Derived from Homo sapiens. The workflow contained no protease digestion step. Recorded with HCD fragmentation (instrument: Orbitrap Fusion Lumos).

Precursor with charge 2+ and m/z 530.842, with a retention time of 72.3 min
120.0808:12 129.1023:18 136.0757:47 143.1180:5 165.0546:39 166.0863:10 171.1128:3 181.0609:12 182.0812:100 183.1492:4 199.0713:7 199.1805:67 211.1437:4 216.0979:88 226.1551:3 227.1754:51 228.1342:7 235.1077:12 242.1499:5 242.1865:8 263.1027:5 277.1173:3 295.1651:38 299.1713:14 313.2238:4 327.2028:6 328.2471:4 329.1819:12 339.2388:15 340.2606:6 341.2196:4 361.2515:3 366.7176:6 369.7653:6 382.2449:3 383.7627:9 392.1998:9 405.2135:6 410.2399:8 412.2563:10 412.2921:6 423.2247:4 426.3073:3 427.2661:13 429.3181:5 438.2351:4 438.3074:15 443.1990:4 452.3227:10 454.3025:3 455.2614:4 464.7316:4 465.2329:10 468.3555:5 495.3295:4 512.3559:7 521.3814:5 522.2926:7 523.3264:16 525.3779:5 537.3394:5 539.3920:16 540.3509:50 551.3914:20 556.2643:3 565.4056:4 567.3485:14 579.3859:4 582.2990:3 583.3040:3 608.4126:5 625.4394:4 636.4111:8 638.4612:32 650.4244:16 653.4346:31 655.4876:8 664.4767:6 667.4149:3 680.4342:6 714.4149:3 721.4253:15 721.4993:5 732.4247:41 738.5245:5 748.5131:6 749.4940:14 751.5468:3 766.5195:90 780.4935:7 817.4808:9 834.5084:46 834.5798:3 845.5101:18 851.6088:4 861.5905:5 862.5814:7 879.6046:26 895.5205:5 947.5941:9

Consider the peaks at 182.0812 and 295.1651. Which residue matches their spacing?
Taking the difference yields 113.0839, in agreement with leucine or isoleucine (L/I), residue mass 113.0841.

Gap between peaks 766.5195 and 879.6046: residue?
Gap 113.0851: leucine or isoleucine (L/I), residue mass 113.0841.

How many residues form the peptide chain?
A total of 9 residues.

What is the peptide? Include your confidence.
* LLIKAVQLY, probability 99%

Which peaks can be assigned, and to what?
182.0812  y(1)
295.1651  y(2)
423.2247  y(3)
522.2926  y(4)
721.4253  y(6)
834.5084  y(7)
947.5941  y(8)
227.1754  b(2)
340.2606  b(3)
468.3555  b(4)
539.3920  b(5)
638.4612  b(6)
766.5195  b(7)
383.7627  b(7)^2
879.6046  b(8)
405.2135  y(3)-18
817.4808  y(7)-17
521.3814  b(5)-18
748.5131  b(7)-18
749.4940  b(7)-17
861.5905  b(8)-18
862.5814  b(8)-17
199.1805  a(2)
738.5245  a(7)
851.6088  a(8)
143.1180  AV-28 internal
171.1128  AV internal
228.1342  VQ internal
242.1499  QL internal
242.1865  IK internal
299.1713  AVQ internal
313.2238  IKA internal
341.2196  VQL internal
412.2563  AVQL internal
412.2921  IKAV internal
426.3073  LIKA internal
427.2661  KAVQ internal
136.0757  immonium Y

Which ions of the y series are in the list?
y1, y2, y3, y4, y6, y7 and y8.

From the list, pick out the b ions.
b2, b3, b4, b5, b6, b7 and b8.